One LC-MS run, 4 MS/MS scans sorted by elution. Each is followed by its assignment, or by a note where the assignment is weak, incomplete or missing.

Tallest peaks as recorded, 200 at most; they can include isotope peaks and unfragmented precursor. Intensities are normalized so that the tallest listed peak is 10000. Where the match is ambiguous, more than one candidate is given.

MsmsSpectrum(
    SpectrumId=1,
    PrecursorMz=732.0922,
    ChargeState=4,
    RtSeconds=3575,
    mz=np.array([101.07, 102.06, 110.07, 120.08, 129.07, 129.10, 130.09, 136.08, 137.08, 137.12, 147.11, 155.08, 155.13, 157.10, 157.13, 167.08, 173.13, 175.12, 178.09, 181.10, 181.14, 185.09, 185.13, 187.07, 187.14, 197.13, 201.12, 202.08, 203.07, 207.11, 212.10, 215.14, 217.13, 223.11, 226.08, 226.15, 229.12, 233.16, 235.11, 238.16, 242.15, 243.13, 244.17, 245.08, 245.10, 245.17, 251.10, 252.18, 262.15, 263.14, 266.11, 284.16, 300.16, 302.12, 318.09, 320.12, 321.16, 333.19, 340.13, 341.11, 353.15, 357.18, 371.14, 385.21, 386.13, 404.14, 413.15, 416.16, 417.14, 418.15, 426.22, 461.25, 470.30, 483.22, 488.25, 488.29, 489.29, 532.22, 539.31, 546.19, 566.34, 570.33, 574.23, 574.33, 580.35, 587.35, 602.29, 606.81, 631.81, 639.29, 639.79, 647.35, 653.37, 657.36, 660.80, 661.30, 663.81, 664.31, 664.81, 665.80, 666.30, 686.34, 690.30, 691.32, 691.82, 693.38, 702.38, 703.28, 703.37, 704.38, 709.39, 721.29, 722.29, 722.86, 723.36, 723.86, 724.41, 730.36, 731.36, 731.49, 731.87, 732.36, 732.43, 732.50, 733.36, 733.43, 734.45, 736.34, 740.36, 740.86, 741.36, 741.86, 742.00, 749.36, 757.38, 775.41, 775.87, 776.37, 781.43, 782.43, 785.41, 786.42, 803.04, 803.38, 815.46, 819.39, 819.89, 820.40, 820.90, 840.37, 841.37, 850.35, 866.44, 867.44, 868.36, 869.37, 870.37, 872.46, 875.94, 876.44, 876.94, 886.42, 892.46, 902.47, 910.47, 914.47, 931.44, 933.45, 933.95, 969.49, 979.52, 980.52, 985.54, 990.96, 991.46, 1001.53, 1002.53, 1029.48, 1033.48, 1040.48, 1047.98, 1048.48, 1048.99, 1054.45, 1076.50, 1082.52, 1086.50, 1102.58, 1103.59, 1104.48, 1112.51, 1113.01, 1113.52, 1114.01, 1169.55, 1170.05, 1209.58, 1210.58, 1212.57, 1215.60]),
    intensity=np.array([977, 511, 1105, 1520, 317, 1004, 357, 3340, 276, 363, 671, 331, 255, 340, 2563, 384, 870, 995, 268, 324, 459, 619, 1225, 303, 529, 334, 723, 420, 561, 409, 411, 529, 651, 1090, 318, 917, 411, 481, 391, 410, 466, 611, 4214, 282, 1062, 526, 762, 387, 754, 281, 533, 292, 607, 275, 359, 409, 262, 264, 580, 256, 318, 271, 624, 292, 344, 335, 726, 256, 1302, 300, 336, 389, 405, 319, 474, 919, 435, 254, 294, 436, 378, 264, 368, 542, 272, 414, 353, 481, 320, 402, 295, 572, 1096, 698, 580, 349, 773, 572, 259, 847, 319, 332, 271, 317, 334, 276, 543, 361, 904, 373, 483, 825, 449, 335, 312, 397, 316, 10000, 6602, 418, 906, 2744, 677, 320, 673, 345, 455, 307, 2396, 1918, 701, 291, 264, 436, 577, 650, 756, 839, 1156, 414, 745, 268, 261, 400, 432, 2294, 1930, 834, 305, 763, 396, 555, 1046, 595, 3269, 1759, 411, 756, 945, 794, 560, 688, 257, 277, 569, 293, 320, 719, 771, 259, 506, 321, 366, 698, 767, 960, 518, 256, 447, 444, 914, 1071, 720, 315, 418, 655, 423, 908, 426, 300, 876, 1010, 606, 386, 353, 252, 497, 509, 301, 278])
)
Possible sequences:
1. ALDSNSLENDDLSAPGREPGHFNPESR with an M+1 precursor - very likely, 90%
What each peak is: 157.13 a2, 740.36 y13^2+, 819.39 y15^2+, 819.89 y15^2+ iso1, 740.86 y13^2+ iso1, 120.08 F immonium, 185.13 b2, 110.07 H immonium, 1048.48 y19^2+ iso1, 1113.01 y20^2+ iso1, 175.12 y1, 875.94 y16^2+, 1047.98 y19^2+, 1112.51 y20^2+, 776.37 y14^2+ iso1, 820.40 y15^2+ iso2, 876.44 y16^2+ iso1, 933.95 y17^2+ iso1, 991.46 y18^2+ iso1, 775.87 y14^2+, 262.15 y2, 1048.99 y19^2+ iso2, 933.45 y17^2+, 741.36 y13^2+ iso2, 990.96 y18^2+, 886.42 y7, 300.16 b3, 1113.52 y20^2+ iso2, 876.94 y16^2+ iso2, 102.06 E immonium, 488.25 y4, 749.36 y6, 1114.01 y20^2+ iso3, 602.29 y5, 404.14 internal DSNS, 483.22 b5-H2O, 820.90 y15^2+ iso3, 1212.57 y22^2+, 741.86 y13^2+ iso3, 357.18 internal LEN, 742.00 y20^3+
Apparently also in the isolation window: YAQTGEIDGELLR/2 at m/z 732.87, with 235.11 b2, 587.35 y5, 702.38 y6, 815.46 y7, 1001.53 y9, 1102.58 y10

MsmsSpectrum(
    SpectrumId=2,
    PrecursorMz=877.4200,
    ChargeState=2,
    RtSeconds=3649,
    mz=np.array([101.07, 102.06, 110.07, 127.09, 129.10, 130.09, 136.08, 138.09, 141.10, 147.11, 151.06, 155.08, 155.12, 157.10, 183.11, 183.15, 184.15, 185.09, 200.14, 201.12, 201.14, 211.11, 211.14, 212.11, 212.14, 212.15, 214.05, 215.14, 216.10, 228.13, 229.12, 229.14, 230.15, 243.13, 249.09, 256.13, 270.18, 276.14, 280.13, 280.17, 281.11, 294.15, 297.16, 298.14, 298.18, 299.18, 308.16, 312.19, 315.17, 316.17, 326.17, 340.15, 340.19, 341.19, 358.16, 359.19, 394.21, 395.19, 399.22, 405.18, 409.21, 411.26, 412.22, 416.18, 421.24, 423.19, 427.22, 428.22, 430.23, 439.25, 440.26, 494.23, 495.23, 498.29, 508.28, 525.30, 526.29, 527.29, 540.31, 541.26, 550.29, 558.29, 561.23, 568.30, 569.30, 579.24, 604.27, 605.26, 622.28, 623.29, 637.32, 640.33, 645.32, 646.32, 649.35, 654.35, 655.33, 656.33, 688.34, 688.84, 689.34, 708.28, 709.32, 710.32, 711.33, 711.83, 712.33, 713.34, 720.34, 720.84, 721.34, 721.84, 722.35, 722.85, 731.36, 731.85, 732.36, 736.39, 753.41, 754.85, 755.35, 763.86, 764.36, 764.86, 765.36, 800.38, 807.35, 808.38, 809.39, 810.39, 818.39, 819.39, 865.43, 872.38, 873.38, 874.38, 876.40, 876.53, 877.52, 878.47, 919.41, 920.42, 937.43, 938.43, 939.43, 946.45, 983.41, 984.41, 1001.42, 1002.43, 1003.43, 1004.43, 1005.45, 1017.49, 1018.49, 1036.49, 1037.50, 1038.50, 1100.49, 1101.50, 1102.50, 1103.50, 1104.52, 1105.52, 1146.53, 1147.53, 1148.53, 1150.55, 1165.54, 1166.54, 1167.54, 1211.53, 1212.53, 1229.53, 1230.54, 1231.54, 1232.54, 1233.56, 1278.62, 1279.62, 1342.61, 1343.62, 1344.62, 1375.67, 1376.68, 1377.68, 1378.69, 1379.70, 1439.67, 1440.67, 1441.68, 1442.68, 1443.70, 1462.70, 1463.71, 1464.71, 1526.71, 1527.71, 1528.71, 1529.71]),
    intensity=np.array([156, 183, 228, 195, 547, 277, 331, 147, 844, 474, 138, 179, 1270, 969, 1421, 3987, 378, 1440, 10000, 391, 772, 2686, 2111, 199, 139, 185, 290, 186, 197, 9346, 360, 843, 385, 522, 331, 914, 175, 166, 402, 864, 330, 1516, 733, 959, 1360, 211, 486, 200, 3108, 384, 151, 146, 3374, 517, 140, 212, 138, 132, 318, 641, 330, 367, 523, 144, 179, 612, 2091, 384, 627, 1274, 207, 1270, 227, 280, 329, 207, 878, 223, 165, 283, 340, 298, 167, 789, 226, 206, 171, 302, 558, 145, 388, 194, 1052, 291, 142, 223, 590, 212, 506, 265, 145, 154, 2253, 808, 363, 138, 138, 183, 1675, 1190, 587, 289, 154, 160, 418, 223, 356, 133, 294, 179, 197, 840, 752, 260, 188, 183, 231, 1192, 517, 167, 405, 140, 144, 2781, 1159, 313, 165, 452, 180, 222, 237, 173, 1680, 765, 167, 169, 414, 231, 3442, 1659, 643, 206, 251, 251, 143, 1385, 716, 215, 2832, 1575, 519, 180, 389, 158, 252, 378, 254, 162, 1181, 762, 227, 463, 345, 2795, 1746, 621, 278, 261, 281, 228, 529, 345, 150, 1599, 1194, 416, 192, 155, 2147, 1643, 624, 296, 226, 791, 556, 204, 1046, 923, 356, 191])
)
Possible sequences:
1. NISPIEVEYSQAEM(ox)K - near certain, 99%
What each peak is: 200.14 a2, 228.13 b2, 183.15 internal PI-CO, 1001.42 y8, 340.19 internal PIE, 315.17 b3, 1100.49 y9, 1229.53 y10, 872.38 y7, 211.11 b2-NH3, 709.32 y6, 1439.67 y12, 211.14 internal PI, 427.22 internal SPIE, 1230.54 y10 iso1, 937.43 y8-CH4SO, 720.34 y12^2+, 1002.43 y8 iso1, 1440.67 y12 iso1, 1375.67 y12-CH4SO, 1101.50 y9 iso1, 294.15 y2, 185.09 internal SP, 183.11 internal IS-H2O, 1036.49 y9-CH4SO, 298.18 internal ISP, 439.25 internal PIEV, 494.23 y4, 1376.68 y12-CH4SO iso1, 808.38 y7-CH4SO, 720.84 y12^2+ iso1, 1165.54 y10-CH4SO, 873.38 y7 iso1, 645.32 y6-CH4SO, 1526.71 y13, 157.10 internal SP-CO, 298.14 b3-NH3, 1527.71 y13 iso1, 280.17 internal ISP-H2O, 229.14 b2 iso1, 763.86 y13^2+, 710.32 y6 iso1, 1462.70 y13-CH4SO, 568.30 internal PIEVE, 201.14 a2 iso1, 938.43 y8-CH4SO iso1, 1166.54 y10-CH4SO iso1, 764.36 y13^2+ iso1, 297.16 b3-H2O, 1037.50 y9-CH4SO iso1, 1003.43 y8 iso2, 405.18 y3-H2O, 430.23 y4-CH4SO, 1441.68 y12 iso2, 1231.54 y10 iso2, 423.19 y3, 721.34 y12^2+ iso2, 622.28 y5, 1463.71 y13-CH4SO iso1, 129.10 y1-H2O, 1342.61 y11, 412.22 b4, 243.13 internal IE, 1102.50 y9 iso2, 341.19 internal PIE iso1, 809.39 y7-CH4SO iso1, 688.34 y12-CH4SO^2+, 147.11 y1, 1211.53 y10-H2O, 731.36 internal PIEVEY, 1377.68 y12-CH4SO iso2, 983.41 y8-H2O, 201.12 internal IS, 637.32 b6-NH3, 230.15 y2-CH4SO, 316.17 b3 iso1, 428.22 internal SPIE iso1, 184.15 internal PI-CO iso1, 411.26 internal ISPI, 711.33 y6 iso2, 229.12 internal EV, 732.36 y13-CH4SO^2+ iso1, 1528.71 y13 iso2, 1343.62 y11 iso1, 1212.53 y10-H2O iso1, 136.08 Y immonium, 508.28 b5-NH3, 874.38 y7 iso2, 605.26 y5-NH3, 558.29 y5-CH4SO, 1442.68 y12 iso3, 753.41 b7, 646.32 y6-CH4SO iso1, 721.84 y12^2+ iso3, 1278.62 y11-CH4SO, 1232.54 y10 iso3, 130.09 y1-NH3, 688.84 y12-CH4SO^2+ iso1, 764.86 y13^2+ iso2, 984.41 y8-H2O iso1, 1279.62 y11-CH4SO iso1, 1167.54 y10-CH4SO iso2, 495.23 y4 iso1, 569.30 internal PIEVE iso1, 654.35 b6, 731.85 y13-CH4SO^2+, 1038.50 y9-CH4SO iso2, 359.19 y3-CH4SO, 299.18 internal ISP iso1, 525.30 b5, 440.26 internal PIEV iso1, 1004.43 y8 iso3, 1464.71 y13-CH4SO iso2, 212.11 b2-NH3 iso1, 216.10 internal SQ, 755.35 y13-H2O^2+ iso1, 1378.69 y12-CH4SO iso3, 1529.71 y13 iso3, 765.36 y13^2+ iso3, 215.14 internal IE-CO, 212.15 internal PI iso1, 102.06 E immonium, 1103.50 y9 iso3, 754.85 y13-H2O^2+, 604.27 y5-H2O, 810.39 y7-CH4SO iso2, 939.43 y8-CH4SO iso2, 276.14 y2-H2O, 101.07 Q immonium, 1344.62 y11 iso2, 340.15 internal EVE-H2O, 689.34 y12-CH4SO^2+ iso2, 623.29 y5 iso1, 416.18 internal SQAE, 865.43 b8-NH3, 358.16 internal EVE, 712.33 y6 iso3, 394.21 b4-H2O, 736.39 b7-NH3, 395.19 b4-NH3

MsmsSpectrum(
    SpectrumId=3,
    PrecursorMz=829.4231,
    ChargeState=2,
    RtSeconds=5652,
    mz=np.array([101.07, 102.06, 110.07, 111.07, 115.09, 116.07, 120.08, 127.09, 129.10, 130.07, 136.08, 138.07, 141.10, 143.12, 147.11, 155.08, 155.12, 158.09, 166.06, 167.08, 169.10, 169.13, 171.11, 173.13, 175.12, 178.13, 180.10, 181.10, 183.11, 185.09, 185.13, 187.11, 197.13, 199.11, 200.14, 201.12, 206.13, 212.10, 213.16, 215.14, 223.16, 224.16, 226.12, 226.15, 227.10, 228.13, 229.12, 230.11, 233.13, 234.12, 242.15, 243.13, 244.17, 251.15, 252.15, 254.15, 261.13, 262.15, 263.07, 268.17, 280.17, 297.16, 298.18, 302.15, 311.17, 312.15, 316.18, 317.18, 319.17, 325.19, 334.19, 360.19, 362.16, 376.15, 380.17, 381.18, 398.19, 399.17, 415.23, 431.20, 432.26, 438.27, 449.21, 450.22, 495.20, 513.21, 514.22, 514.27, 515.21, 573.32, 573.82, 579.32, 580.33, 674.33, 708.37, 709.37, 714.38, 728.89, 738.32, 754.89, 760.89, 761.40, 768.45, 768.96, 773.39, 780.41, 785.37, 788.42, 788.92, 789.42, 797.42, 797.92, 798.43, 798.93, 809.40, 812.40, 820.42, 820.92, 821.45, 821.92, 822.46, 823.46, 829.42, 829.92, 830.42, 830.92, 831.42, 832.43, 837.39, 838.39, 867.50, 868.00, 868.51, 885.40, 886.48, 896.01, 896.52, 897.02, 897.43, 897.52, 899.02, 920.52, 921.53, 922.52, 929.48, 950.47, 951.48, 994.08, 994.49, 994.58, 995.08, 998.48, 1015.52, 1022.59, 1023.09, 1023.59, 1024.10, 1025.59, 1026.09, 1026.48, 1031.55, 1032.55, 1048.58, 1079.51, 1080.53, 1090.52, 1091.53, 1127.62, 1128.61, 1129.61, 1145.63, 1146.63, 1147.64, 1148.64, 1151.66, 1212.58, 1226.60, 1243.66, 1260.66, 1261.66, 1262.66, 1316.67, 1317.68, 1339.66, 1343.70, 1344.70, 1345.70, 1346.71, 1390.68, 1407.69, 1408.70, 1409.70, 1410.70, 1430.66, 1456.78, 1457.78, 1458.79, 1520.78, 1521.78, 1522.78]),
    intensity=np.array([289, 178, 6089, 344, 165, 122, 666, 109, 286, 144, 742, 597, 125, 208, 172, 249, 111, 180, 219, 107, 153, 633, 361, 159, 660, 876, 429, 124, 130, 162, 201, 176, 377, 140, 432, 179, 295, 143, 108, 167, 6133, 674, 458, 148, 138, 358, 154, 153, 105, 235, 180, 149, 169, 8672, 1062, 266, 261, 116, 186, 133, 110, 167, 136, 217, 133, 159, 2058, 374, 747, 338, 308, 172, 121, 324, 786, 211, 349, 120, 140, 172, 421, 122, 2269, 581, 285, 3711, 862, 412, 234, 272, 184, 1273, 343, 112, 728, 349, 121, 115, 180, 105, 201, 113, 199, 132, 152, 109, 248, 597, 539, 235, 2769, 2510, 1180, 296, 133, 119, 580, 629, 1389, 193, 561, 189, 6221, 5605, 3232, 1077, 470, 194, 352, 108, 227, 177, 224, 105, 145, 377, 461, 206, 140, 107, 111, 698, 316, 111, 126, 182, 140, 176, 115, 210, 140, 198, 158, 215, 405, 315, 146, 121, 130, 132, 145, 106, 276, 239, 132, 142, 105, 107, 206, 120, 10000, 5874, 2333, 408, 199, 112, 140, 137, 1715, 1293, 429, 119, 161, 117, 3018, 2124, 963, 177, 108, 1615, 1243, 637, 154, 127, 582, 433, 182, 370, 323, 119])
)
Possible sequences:
1. HLM(ox)DPQVLEFLGSR - near certain, 99%
What each peak is: 1145.63 y10, 251.15 b2, 829.42 precursor^2+, 223.16 a2, 110.07 H immonium, 1146.63 y10 iso1, 829.92 precursor^2+ iso1, 513.21 b4, 830.42 precursor^2+ iso2, 1343.70 y12-CH4SO, 797.42 precursor-CH4SO^2+, 797.92 precursor-CH4SO^2+ iso1, 1147.64 y10 iso2, 449.21 b4-CH4SO, 1344.70 y12-CH4SO iso1, 1260.66 y11, 1407.69 y12, 821.45 y7, 1261.66 y11 iso1, 579.32 y5, 1408.70 y12 iso1, 798.43 precursor-CH4SO^2+ iso2, 830.92 precursor^2+ iso3, 252.15 b2 iso1, 1345.70 y12-CH4SO iso2, 514.22 b4 iso1, 380.17 b3-H2O, 319.17 y3, 708.37 y6, 920.52 y8, 224.16 a2 iso1, 120.08 F immonium, 175.12 y1, 1409.70 y12 iso2, 820.92 precursor-H2O^2+ iso1, 1456.78 y13-CH4SO, 450.22 b4-CH4SO iso1, 820.42 precursor-H2O^2+, 822.46 y7 iso1, 226.12 internal PQ, 1457.78 y13-CH4SO iso1, 200.14 internal QV-CO, 1262.66 y11 iso2, 432.26 y4, 1148.64 y10 iso3, 1520.78 y13, 171.11 internal LG, 228.13 internal QV, 837.39 b7, 398.19 b3, 709.37 y6 iso1, 111.07 H immonium iso1, 580.33 y5 iso1, 325.19 internal PQV, 376.15 internal LM(ox)D, 1521.78 y13 iso1, 921.53 y8 iso1, 334.19 b3-CH4SO, 798.93 precursor-CH4SO^2+ iso3, 101.07 Q immonium, 495.20 b4-H2O, 1048.58 y9, 573.32 y10^2+, 261.13 internal LM(ox), 1079.51 b9, 302.15 y3-NH3, 381.18 b3-H2O iso1, 143.12 internal LG-CO, 1128.61 y10-NH3, 760.89 y13^2+, 823.46 y7 iso2, 263.07 internal M(ox)D, 573.82 y10^2+ iso1, 950.47 b8, 1458.79 y13-CH4SO iso2, 158.09 y1-NH3, 738.32 b6, 102.06 E immonium, 1346.71 y12-CH4SO iso3, 215.14 internal LE-CO, 1015.52 b9-CH4SO, 1410.70 y12 iso3, 773.39 b7-CH4SO, 243.13 internal LE, 886.48 b8-CH4SO, 1031.55 y9-NH3, 415.23 y4-NH3, 1226.60 b10, 951.48 b8 iso1, 809.40 a7, 438.27 internal PQVL, 714.38 internal PQVLEF, 1129.61 y10-NH3 iso1, 1522.78 y13 iso2, 1339.66 b11, 262.15 y2, 728.89 y13-CH4SO^2+, 761.40 y13^2+ iso1, 674.33 b6-CH4SO, 922.52 y8 iso2, 213.16 internal VL, 1390.68 y12-NH3, 838.39 b7 iso1, 1127.62 y10-H2O, 1032.55 y9-NH3 iso1, 233.13 internal LM(ox)-CO

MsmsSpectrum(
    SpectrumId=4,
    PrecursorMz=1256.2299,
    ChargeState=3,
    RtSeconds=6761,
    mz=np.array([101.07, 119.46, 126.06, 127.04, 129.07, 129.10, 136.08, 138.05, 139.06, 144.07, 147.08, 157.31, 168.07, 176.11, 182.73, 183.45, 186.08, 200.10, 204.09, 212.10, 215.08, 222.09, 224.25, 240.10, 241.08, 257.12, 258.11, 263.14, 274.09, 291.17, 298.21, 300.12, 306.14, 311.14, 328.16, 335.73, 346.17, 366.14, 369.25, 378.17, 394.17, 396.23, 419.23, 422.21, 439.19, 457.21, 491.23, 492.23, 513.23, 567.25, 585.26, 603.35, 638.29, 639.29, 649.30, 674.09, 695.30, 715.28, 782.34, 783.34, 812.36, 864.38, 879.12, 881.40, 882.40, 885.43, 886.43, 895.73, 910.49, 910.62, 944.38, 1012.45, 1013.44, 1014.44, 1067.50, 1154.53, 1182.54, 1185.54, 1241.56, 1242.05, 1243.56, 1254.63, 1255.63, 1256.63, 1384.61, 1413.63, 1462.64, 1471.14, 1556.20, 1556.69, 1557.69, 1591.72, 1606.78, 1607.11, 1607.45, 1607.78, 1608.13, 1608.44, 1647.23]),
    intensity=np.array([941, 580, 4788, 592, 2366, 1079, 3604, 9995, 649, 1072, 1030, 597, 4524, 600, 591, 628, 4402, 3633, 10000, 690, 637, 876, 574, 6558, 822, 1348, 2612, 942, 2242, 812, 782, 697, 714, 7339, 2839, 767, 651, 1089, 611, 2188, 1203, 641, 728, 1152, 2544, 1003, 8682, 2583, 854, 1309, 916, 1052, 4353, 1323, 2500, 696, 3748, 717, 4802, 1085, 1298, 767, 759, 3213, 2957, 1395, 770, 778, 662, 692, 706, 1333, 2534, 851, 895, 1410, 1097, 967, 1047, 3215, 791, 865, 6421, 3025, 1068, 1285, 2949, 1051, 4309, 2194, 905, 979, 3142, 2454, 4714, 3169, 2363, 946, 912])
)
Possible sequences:
1. EQAQQAGLDDEVPHGQ(deam)ESDLFSETSSVVSGSEMSGK - toss-up, 45%
2. EQAQQAGLDDEVPHGQESDLFSETSSVVSGSEMSGK with an M+1 precursor - toss-up, 45%
What each peak is, assuming the first: 311.14 b3-H2O, 240.10 b2-H2O, 782.34 y8, 638.29 y6, 1556.20 y30^2+, 695.30 y7, 1242.05 y24^2+, 881.40 y9, 882.40 y9 iso1, 1462.64 y28-NH3^2+, 328.16 internal QAQ, 258.11 b2, 439.19 b4-H2O, 1556.69 y30^2+ iso1, 1154.53 y12, 257.12 internal QAG, 639.29 y6 iso1, 567.25 b5-H2O, 1413.63 y27^2+, 422.21 y4, 783.34 y8 iso1, 129.10 y1-H2O, 1384.61 y14, 1471.14 y28^2+, 457.21 b4, 1591.72 y31^2+, 101.07 Q immonium, 585.26 b5, 1647.23 y32-NH3^2+, 1067.50 y11, 241.08 b2-NH3, 291.17 y3, 864.38 y9-NH3

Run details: Sample organism: Homo sapiens. The sample: strain: SH-SY5Y; material: cells; genotype: tetracycline-inducible TrkA expression, induced; treatment: NGF, unstimulated control (SILAC mix); method: Q Exactive, triple SILAC labelling; extract: whole proteome, fractionated; silac time points: 0, 24, 48 h; fraction: F2. Protease used: trypsin. Fragmentation method: HCD.